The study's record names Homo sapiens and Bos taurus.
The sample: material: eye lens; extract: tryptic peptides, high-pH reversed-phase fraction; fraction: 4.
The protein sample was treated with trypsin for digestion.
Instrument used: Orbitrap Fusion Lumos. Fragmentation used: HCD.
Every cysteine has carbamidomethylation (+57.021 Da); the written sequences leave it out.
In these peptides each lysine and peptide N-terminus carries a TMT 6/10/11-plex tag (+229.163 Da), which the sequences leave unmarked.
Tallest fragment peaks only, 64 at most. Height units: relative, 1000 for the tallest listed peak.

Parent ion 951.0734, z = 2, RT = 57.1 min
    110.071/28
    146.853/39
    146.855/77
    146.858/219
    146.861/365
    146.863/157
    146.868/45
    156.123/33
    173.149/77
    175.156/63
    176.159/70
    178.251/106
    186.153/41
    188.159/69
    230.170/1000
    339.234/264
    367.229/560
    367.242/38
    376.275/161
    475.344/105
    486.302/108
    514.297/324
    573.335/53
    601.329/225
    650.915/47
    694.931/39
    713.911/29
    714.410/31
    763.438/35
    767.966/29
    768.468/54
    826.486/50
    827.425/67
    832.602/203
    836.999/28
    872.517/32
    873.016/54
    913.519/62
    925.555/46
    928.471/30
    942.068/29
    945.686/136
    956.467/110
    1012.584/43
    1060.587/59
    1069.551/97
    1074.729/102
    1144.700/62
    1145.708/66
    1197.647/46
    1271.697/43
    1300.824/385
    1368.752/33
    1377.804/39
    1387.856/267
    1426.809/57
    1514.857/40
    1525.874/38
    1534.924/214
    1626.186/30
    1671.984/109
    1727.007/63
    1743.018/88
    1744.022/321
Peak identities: 376.275 (y1) | 475.344 (y2) | 832.602 (y3) | 945.686 (y4) | 1074.729 (y5) | 1300.824 (y7) | 650.915 (y7^2) | 1387.856 (y8) | 1534.924 (y9) | 767.966 (y9^2) | 367.229 (b1) | 514.297 (b2) | 601.329 (b3) | 827.425 (b5) | 956.467 (b6) | 1069.551 (b7) | 1426.809 (b8) | 713.911 (b8^2) | 1525.874 (b9) | 763.438 (b9^2) | 339.234 (a1) | 486.302 (a2) | 573.335 (a3) | 928.471 (a6) | 942.068 (precursor-H2O^2) | 826.486 (int(PEELK)) | 925.555 (int(PEELKV)) | 110.071 (imm(H)) | 230.170 (whole tag) | 714.410 (b8^2 isotope) | 768.468 (y9^2 isotope)
Proposed peptide: HFSPEELKVK
Reliability: very high, 99%
Could also be: none close
Modified residues: only the fixed ones | Theoretical neutral mass: 1900.1391 Da | Error: -3.6 ppm | Matched intensity: 65% | Bonds covered: 8 of 9 | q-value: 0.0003 | Residues whose order the peaks leave open: P4-E5